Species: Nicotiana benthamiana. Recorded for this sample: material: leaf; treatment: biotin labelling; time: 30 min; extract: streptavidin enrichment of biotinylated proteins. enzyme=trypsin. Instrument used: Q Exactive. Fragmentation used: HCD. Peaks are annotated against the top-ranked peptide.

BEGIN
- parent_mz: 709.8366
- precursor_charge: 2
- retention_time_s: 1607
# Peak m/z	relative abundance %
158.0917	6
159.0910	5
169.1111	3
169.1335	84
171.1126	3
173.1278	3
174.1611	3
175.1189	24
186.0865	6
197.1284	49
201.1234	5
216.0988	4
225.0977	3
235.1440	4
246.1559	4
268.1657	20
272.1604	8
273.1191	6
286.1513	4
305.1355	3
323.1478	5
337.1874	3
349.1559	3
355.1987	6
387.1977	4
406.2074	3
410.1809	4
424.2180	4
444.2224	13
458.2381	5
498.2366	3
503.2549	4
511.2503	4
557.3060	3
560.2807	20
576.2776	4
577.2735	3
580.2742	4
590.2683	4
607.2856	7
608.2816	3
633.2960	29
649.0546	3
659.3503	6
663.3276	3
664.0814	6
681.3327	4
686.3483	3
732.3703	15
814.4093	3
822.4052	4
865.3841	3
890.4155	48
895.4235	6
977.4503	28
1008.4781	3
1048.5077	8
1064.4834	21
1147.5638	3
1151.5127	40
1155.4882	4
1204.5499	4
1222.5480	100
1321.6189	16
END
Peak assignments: 175.1189: y1; 387.1977: y3; 444.2224: y4; 607.2856: y5; 890.4155: y7; 977.4503: y8; 1064.4834: y9; 1151.5127: y10; 1222.5480: y11; 1321.6189: y12; 197.1284: b2; 268.1657: b3; 355.1987: b4; 158.0917: y1-NH3; 273.1191: y2-NH3; 1204.5499: y11-H2O; 337.1874: b4-H2O; 424.2180: b5-H2O; 511.2503: b6-H2O; 169.1335: a2; 171.1126: int VA; 159.0910: immonium W
Leading candidate: PVASSSPWYGPDR 0.99
Calculated mass: 1417.6626 Da | Precursor error: -2.8 ppm | Matched intensity: 69% | Cleavages seen: 10 of 12 | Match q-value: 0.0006